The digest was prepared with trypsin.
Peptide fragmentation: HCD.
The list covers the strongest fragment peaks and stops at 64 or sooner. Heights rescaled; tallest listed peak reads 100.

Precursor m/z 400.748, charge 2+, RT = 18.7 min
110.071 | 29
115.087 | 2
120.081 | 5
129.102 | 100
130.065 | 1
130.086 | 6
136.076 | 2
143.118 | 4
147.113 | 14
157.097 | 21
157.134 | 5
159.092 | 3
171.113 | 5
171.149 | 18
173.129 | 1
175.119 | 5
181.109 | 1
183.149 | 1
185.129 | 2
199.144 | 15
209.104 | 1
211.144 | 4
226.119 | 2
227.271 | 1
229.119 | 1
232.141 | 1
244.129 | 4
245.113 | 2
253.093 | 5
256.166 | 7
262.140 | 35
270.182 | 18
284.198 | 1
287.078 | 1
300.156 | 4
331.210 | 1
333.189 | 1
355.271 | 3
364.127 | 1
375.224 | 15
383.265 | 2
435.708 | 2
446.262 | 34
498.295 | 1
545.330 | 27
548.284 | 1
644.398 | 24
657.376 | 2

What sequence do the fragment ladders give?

The precursor has m/z 400.748 and charge 2+, which gives a neutral mass of 799.481 Da.

y ladder, read from the C-terminal end, beginning with water plus a proton (19.018):
y1 147.113: +128.095 = K
y2 262.140: +115.027 = D
y3 375.224: +113.084 = L/I
y4 446.262: +71.038 = A
y5 545.330: +99.068 = V
y6 644.398: +99.068 = V
Taking the last y ion from MH+ leaves 156.09 = a gap that may be R, or G + V (this step gives no order)

The b ladder begins at 1.007 (a proton) and is read from the N-terminus:
b ion 157.097: +156.090 = a gap that may be R, or G + V (this step gives no order)
b ion 256.166: +99.069 = V

Sequence with mass gaps: <156.090>VVALDK. Any L could be I.

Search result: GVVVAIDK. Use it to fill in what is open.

156.090: GV, 156.090 by calculation
Its calculated mass is 799.480 Da, and the precursor gives 799.481.

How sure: very high
Fragment matches:
ion	m/z
a2	129.102
y1-NH3	130.086
int. VA-CO	143.118
y1	147.113
b2	157.097
int. AI-CO	157.134
int. VA	171.113
int. VV-CO	171.149
int. AI	185.129
int. VV	199.144
int. ID	229.119
y2-H2O	244.129
y2-NH3	245.113
b3	256.166
y2	262.140
int. VVA	270.182
int. VAI	284.198
int. AID	300.156
y3	375.224
int. VVAI	383.265
y4	446.262
y5	545.330
y6	644.398